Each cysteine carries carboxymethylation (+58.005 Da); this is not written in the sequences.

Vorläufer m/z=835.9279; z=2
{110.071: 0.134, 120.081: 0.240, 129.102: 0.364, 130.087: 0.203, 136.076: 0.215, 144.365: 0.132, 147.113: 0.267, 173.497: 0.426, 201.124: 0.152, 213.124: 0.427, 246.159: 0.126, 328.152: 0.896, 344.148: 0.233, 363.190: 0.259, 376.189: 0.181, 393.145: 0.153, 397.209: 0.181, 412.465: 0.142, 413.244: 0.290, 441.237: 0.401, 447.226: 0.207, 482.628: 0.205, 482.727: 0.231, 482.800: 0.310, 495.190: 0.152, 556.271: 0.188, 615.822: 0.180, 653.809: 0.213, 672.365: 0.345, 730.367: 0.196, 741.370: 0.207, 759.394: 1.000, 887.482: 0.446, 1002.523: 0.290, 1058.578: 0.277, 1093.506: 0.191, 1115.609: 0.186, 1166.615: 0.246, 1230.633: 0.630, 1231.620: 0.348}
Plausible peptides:
#1 [Formyl]-ALDIDLDKPLADSEK, probability 0.85
Mods: formylation on the N-terminus
Chemical formula: C72H119N17O28
Bonds covered: 9 of 14
Protein's organism: Homo sapiens
Precursor neutral mass: 1669.841 Da
Order taken from the database: A1-L2, P9-D12, S13-E14
Peak annotations:
y7: 759.394
b3: 328.152
y11: 1230.633
y8: 887.482
b2: 213.124
b4: 441.237
y1-H2O: 129.102
y12++: 672.365
y9: 1002.523
a4: 413.244
y1: 147.113
y3: 363.190
internal-DID: 344.148
y7-H2O: 741.370
y1-NH3: 130.087
b5: 556.271
y10: 1115.609
internal-PLAD: 397.209
y11++: 615.822

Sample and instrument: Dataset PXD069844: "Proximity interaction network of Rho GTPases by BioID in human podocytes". The sample originates from Homo sapiens. The sample: material: immortalized podocytes, streptavidin pulldown; treatment: BioID bait Cdc42; genotype: wild type. Digestion of the proteins employed trypsin. Instrument for these spectra: Orbitrap Fusion.